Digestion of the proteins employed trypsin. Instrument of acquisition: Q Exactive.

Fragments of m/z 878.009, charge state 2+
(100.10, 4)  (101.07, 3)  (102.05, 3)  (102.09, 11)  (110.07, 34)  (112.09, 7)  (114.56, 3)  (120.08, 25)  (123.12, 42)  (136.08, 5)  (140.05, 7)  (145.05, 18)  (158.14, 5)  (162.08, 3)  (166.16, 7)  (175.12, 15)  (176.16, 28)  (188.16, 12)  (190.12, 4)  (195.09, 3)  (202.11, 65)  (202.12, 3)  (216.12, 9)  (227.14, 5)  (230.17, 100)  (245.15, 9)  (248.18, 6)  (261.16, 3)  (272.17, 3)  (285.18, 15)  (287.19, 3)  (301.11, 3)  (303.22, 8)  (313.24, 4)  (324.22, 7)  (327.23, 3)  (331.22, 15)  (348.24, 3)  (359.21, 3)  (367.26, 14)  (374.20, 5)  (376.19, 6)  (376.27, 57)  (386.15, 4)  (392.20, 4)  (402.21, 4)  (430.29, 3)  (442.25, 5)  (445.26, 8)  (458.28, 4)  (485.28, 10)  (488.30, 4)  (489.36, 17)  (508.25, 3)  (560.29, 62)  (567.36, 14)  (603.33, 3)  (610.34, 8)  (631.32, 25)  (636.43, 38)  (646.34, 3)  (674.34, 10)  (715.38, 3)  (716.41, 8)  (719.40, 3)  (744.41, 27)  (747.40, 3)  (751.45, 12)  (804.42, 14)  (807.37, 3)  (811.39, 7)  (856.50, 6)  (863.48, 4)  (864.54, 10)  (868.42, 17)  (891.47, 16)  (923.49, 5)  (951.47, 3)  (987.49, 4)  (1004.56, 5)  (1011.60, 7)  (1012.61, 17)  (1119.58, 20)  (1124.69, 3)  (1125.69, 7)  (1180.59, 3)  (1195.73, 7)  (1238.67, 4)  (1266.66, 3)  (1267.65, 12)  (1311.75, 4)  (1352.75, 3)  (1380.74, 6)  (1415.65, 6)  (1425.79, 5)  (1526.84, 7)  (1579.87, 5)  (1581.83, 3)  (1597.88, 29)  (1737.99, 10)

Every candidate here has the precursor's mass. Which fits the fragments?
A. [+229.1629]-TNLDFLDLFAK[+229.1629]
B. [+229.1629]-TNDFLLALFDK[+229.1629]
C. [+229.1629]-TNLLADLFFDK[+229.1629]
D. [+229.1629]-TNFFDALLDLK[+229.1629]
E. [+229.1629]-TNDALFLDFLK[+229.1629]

It's E: [+229.1629]-TNDALFLDFLK[+229.1629]. Ion matches (b and y): 3 for A, 7 for B, 3 for C, 5 for D and 17 for E.

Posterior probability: 99%
Ions assigned:
ion	m/z
immonium F	120.08
intact tag	230.17
int. NDA	301.11
a1	303.22
b1	331.22
int. FLD	376.19
y1	376.27
b2	445.26
y2	489.36
b3	560.29
a4	603.33
b4	631.32
y3	636.43
a5	716.41
b5	744.41
y4	751.45
a6	863.48
y5	864.54
b6	891.47
b7	1004.56
y6	1011.60
b8	1119.58
y7	1124.69
y8	1195.73
b9	1266.66